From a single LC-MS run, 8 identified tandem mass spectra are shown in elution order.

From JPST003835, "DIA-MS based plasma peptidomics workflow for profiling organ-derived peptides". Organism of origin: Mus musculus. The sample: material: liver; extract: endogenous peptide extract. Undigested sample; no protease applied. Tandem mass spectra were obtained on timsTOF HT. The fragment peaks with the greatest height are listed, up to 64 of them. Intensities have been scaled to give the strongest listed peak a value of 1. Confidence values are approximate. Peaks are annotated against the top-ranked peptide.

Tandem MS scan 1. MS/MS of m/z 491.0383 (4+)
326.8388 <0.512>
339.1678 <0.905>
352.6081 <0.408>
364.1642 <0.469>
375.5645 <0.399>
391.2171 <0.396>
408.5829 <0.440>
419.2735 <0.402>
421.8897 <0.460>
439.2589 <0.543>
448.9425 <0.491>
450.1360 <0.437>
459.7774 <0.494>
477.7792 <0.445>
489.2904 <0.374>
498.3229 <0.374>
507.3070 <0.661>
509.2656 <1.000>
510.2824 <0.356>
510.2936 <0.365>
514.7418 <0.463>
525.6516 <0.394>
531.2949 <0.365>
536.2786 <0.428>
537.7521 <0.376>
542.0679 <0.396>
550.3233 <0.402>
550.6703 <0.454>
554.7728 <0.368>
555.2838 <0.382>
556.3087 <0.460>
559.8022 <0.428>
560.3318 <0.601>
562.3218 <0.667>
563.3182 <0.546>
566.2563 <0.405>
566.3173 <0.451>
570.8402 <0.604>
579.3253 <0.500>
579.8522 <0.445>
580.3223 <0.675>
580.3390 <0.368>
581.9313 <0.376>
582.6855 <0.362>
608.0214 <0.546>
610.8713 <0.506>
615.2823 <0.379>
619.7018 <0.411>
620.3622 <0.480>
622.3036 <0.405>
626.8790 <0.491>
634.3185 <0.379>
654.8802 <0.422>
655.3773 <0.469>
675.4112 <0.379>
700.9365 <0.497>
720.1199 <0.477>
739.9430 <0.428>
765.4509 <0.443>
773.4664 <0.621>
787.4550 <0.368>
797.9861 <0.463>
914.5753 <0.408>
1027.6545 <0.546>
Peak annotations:
y4 509.27
b5 556.31
b10++ 563.32
y15+++ 582.69
b11-H2O++ 610.87
Candidate sequences:
  SQVQLKGRDLLTLKNFT (probable)
Precursor neutral mass: 1960.124 Da

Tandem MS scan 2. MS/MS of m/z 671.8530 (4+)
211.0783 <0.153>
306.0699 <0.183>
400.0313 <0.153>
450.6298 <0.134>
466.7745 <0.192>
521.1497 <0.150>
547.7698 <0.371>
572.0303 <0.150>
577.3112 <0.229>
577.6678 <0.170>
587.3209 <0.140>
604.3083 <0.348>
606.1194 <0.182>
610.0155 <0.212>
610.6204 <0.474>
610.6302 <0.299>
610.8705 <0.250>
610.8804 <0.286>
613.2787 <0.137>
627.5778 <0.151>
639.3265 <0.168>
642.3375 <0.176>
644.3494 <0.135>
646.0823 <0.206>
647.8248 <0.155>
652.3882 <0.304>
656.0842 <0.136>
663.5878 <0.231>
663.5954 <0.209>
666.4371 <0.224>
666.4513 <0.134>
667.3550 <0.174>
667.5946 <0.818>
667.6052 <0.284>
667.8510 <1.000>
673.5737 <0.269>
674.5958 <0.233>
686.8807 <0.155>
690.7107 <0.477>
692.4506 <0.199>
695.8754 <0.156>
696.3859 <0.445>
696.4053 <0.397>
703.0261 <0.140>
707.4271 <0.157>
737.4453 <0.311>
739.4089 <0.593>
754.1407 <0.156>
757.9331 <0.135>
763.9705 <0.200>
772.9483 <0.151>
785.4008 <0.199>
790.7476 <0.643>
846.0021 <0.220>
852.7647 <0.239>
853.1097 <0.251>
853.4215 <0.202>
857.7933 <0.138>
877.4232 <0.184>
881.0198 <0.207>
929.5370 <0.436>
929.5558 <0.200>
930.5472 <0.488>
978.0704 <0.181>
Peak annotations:
y7++ 466.77
b8++ 547.77
b9++ 604.31
b10++ 647.82
y5 666.44
p-H2O++++ 667.36
p-NH3++++ 667.59
p-H2O++++ isotope 667.61
p-NH3++++ isotope 667.85
y11-H2O++ 686.88
y11++ 695.88
y12++ 739.41
y19+++ 790.75
y20+++ 852.76
Candidate sequences:
  KWWDNLNHLSPFVDHEKIHRL (probable)
Precursor neutral mass: 2683.383 Da

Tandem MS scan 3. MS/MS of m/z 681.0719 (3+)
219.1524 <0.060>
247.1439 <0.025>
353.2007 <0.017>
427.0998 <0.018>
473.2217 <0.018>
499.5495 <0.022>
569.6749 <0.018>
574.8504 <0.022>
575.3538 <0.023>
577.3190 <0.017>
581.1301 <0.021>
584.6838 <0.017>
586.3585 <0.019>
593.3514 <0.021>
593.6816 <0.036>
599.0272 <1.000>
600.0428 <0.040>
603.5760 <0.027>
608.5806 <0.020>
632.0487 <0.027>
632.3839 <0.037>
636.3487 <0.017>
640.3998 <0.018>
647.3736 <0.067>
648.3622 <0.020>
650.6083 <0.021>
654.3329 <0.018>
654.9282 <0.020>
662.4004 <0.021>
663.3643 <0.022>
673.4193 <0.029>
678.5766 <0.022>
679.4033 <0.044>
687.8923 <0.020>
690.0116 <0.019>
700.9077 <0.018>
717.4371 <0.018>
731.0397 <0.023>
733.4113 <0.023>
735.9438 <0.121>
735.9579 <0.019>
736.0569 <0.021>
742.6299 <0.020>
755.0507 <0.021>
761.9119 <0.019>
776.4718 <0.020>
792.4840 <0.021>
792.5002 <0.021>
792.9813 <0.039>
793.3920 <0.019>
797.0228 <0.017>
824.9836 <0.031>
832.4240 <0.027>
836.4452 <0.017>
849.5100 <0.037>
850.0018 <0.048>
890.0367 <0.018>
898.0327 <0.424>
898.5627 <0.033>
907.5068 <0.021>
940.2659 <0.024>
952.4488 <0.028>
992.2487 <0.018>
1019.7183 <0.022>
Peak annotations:
a2 219.15
b2 247.14
y18+++ 599.03
y19+++ 632.05
y19+++ isotope 632.38
y7 647.37
y14++ 679.40
y15++ 735.94
y16++ 792.48
y16++ isotope 792.98
y17++ 849.51
y18++ 898.03
Candidate sequences:
  FVPNILARAGNLKAITAGSK (probable)
Precursor neutral mass: 2040.194 Da

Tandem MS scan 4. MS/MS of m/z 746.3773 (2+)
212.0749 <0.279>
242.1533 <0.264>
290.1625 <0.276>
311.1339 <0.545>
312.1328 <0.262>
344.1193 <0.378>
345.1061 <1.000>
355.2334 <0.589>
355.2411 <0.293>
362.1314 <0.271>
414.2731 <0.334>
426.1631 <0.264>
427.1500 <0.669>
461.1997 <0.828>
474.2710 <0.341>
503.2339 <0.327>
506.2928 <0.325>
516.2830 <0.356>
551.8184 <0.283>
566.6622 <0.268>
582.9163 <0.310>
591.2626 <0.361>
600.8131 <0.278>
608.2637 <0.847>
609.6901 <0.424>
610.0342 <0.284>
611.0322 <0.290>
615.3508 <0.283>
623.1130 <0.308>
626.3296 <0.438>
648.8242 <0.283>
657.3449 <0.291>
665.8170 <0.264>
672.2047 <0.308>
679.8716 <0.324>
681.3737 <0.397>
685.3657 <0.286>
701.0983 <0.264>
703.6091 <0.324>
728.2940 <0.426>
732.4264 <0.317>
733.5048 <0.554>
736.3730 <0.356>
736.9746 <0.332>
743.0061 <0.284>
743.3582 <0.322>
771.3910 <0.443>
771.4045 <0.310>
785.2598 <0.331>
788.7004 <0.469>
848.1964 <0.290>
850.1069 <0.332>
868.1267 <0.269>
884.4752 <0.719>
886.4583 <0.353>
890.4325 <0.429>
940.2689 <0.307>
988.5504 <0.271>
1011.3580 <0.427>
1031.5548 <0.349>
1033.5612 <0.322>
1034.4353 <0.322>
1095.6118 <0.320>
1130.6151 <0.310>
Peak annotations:
b2 242.15
y3-H2O 344.12
y3-NH3 345.11
b3 355.23
y3 362.13
y4 461.20
internal LFVN 474.27
y5 608.26
b8 771.40
b9 884.48
b10 1031.55
b11 1130.62
Candidate sequences:
  LQLSTGNGLFVNND (probable)
Precursor neutral mass: 1490.740 Da

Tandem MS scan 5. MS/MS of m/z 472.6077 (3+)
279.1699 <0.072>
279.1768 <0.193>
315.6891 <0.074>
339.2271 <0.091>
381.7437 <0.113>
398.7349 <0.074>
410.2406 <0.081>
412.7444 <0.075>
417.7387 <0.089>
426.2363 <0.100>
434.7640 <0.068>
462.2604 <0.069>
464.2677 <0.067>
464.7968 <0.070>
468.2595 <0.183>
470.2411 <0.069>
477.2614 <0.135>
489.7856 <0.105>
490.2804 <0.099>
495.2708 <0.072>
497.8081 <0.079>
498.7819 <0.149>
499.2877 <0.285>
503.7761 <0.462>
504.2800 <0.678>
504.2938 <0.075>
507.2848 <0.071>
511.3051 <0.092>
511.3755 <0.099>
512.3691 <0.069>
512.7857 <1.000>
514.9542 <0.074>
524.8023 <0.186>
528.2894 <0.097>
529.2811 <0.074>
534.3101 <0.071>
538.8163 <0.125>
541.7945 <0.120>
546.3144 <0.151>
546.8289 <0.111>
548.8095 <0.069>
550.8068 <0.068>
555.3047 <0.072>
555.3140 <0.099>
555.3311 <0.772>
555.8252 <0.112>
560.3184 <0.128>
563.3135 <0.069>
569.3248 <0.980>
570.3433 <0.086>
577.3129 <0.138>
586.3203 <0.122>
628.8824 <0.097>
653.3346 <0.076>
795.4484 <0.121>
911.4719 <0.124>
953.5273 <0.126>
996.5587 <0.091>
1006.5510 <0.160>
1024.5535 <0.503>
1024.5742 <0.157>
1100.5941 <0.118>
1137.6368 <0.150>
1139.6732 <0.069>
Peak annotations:
y2 279.17
b7-H2O++ 417.74
b8-H2O++ 468.26
b8++ 477.26
b9-H2O++ 503.78
b9++ 512.79
b10-H2O++ 560.32
b10++ 569.32
b6 795.45
b8 953.53
a9 996.56
b9-H2O 1006.55
b9 1024.55
b10 1137.64
Candidate sequences:
  LKRSFYGTALFL (probable)
Precursor neutral mass: 1414.801 Da

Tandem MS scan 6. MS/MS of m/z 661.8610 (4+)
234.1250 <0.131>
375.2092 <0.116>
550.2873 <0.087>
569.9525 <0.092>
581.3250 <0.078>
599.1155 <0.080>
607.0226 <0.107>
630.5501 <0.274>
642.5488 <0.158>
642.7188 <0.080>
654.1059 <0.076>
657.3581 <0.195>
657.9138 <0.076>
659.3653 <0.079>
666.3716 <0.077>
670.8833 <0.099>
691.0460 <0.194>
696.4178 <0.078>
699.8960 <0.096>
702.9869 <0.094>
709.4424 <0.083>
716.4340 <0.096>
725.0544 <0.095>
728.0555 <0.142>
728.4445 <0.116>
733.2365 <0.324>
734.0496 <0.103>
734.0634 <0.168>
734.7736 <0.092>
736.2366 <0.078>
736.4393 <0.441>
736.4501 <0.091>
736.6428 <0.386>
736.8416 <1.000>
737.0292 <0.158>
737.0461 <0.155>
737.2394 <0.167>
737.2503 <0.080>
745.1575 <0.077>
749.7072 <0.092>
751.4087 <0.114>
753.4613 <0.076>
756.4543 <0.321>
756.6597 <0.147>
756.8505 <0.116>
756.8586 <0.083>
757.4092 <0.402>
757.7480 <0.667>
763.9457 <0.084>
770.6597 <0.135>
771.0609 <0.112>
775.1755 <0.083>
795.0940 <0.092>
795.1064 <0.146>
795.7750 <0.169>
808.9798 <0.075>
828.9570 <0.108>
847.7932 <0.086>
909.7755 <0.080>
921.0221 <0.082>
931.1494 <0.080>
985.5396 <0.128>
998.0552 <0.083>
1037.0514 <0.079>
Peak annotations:
a2 234.13
b3 375.21
y9++ 550.29
y17+++ 657.36
y11++ 670.88
y18+++ 691.05
y20+++ 757.41
y20+++ isotope 757.75
y21+++ 795.11
y14++ 828.96
y16++ 921.02
y17++ 985.54
Candidate sequences:
  NFLAQTEALMKGKLPEEARKELQ (probable)
Precursor neutral mass: 2643.415 Da

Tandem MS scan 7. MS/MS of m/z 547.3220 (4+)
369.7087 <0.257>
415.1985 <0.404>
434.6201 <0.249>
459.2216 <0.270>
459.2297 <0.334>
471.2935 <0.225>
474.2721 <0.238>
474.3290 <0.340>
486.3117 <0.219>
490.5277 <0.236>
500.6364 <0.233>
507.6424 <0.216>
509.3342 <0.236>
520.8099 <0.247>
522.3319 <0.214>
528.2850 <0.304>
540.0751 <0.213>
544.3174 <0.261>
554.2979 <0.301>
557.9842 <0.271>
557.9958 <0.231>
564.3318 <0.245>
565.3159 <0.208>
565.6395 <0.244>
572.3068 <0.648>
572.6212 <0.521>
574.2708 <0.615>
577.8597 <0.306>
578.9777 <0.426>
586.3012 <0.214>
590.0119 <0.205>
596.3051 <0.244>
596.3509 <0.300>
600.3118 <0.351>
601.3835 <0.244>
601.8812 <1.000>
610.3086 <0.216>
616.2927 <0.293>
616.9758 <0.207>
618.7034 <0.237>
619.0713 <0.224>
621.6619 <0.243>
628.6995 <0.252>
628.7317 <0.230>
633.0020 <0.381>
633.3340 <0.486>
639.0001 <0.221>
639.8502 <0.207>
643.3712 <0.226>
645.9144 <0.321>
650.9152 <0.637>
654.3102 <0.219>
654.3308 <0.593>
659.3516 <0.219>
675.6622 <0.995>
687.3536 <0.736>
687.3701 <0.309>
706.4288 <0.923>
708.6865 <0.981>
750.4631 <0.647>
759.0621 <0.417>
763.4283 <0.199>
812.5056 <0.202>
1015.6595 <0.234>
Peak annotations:
y4 474.33
y14+++ 500.64
b7 574.27
y11++ 601.38
y12++ 650.92
b8 687.35
y13-NH3++ 706.43
y14++ 750.46
y9 1015.66
Candidate sequences:
  AGLM[Oxidation]GAGIAQVSVDKGLKTLLK (probable)
Precursor neutral mass: 2185.259 Da

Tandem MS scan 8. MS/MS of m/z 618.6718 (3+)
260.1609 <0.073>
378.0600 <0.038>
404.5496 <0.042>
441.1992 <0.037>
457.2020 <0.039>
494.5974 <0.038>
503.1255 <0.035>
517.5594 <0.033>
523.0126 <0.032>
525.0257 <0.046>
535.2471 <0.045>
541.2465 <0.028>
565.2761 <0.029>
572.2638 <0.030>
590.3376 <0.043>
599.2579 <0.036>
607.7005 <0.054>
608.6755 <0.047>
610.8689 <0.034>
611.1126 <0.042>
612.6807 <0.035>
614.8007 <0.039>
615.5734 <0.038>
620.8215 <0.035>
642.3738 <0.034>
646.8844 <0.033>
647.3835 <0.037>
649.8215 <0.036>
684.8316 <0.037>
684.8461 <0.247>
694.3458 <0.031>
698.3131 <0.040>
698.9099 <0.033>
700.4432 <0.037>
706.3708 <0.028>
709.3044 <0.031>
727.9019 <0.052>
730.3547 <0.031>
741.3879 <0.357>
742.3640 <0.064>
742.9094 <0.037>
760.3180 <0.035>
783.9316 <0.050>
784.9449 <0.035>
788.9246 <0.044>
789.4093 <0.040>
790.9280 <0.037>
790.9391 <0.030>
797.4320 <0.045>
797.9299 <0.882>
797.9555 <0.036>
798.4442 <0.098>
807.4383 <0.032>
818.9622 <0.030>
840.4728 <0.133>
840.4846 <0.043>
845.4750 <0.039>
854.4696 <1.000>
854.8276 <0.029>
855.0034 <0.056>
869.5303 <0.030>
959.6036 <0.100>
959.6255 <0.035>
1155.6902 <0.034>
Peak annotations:
y2 260.16
b5-H2O 535.25
b11-H2O++ 541.25
y12-H2O++ 642.37
b13++ 684.85
b7-H2O 709.30
b14++ 741.39
b15-H2O++ 788.92
b15-NH3++ 789.41
b15++ 797.93
b16++ 854.47
y8 959.60
Candidate sequences:
  AGWTHSSPAGFRLLLLQ (probable)
Precursor neutral mass: 1852.994 Da